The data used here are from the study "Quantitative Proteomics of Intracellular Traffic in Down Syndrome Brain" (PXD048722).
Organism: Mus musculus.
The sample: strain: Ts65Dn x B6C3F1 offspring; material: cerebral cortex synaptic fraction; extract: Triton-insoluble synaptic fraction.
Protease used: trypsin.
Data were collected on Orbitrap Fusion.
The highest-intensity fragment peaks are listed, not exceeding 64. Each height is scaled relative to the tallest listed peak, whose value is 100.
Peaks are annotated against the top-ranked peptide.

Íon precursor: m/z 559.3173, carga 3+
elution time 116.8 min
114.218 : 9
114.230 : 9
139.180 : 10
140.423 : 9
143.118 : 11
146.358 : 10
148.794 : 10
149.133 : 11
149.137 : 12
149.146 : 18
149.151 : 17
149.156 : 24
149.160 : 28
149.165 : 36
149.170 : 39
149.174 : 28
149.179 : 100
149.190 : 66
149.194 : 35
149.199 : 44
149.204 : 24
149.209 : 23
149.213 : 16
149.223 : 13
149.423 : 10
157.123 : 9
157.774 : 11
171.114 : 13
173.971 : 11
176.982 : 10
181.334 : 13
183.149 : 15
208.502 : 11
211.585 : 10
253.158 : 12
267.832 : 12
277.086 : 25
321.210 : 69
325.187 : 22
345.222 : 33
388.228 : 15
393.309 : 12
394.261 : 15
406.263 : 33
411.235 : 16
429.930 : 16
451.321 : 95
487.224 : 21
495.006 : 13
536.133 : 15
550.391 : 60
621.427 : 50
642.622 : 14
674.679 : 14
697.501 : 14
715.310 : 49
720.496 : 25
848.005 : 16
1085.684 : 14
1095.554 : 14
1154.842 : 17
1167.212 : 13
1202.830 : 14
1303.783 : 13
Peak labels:
b2 277.086
internal PLN 325.187
y1 451.321
b4 487.224
y2 550.391
y3 621.427
b6 715.310
y4 720.496
Proposed sequence: M[Oxidation]EPLNNLQVAVK[TMTpro]
Posterior probability: 0.99
Alternatives: none in contention
Modifications: oxidation on M1 and a TMTpro tag on K12
Error: +0.1 ppm
Matched intensity: 24%
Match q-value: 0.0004
Residues whose order the peaks leave open: M1-E2, P3-L4, L7-Q8